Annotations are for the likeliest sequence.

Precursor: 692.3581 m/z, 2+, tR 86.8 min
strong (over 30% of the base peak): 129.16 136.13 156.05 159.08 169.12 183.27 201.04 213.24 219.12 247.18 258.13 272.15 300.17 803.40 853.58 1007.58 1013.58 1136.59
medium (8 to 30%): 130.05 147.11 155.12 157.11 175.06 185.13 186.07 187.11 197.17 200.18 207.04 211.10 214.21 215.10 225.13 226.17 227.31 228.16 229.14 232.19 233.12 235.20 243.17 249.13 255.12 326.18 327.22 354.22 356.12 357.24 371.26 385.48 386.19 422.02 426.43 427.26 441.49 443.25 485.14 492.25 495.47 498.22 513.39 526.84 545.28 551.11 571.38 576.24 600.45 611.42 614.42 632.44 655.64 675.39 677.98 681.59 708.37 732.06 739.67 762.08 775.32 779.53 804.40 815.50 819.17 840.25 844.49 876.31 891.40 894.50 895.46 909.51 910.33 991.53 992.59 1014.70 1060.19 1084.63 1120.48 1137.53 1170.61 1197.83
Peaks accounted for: y1 +R 175.06 | y4 +DMA 492.25 | y7 +PVD 803.40 | y9 +PL 1013.58 | y10 +A 1084.63 | b2 +WL 300.17 | b3 +A 371.26 | b9 1007.58 | y2-NH3 229.14 | a2 272.15 | y7 isotope 804.40 | y9 isotope 1014.70
Top hit: WLAPLPVDDMAR (99%)
Mods: none; Chemical formula: C63H98N16O17S; Precursor mass error: -0.0 ppm; Intensity explained: 18%; Bond coverage: 6 of 11; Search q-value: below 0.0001; Protein: Transketolase, central region (MSMEG_2467, A0QV69); Position in protein: 633-644; Species: Mycolicibacterium smegmatis

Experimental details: Taxon: Mycolicibacterium smegmatis. The sample: material: whole cells; medium: Middlebrook 7H9; time: mid-exponential phase (OD600 0.8); genotype: wild type. The digest was prepared with trypsin. The spectra were recorded on Orbitrap Fusion. Fragment masses are of low resolution, good to about 0.5 m/z.